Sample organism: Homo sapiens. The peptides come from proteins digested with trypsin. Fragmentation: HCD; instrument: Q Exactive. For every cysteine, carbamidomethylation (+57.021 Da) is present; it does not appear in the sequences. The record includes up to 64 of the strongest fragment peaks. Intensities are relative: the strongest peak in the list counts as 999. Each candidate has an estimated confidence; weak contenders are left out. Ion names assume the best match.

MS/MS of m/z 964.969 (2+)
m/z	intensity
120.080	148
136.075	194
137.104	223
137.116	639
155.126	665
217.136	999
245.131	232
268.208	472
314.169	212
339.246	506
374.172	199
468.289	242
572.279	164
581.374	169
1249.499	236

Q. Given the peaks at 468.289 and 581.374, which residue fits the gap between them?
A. Observed difference: 113.085. Matching residue: leucine or isoleucine (L/I). Residue mass: 113.084.

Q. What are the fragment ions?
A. 155.126 = y1; 268.208 = y2; 339.246 = y3; 468.289 = y4; 581.374 = y5; 245.131 = b2; 374.172 = b3; 1249.499 = b10; 137.116 = y1-18; 217.136 = a2; 314.169 = int. IEA; 120.080 = immonium F

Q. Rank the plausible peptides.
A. MIEENSHCTFVIEALK(+8.01) - 99%

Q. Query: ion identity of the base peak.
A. The peak at m/z 217.136 is the ion a2, which here means the first 2 residues (MI), charge 1+, minus CO.

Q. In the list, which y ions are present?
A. y1, y2, y3, y4 and y5.